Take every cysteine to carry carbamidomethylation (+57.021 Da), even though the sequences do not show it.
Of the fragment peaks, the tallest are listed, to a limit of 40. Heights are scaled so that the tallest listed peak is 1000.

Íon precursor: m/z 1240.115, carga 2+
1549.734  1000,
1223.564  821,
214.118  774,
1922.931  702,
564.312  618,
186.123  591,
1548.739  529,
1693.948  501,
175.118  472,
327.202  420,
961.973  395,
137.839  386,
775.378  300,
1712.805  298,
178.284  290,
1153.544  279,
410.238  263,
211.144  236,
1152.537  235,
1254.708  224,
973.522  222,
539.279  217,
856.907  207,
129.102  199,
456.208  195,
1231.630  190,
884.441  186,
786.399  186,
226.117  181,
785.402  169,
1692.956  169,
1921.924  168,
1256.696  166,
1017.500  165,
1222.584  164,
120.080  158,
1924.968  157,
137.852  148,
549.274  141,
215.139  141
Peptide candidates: none found
Measured neutral mass: 2478.215 Da

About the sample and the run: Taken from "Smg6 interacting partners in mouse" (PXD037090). The biological source of the sample is Mus musculus. The sample: material: chromatoid body from testis; genotype: control (Smg6 floxed, Ngn3-Cre negative); extract: DDX4 immunoprecipitation (chromatoid body isolation). Digestion was done with trypsin. Spectra were acquired by HCD fragmentation; the instrument was LTQ Orbitrap Elite.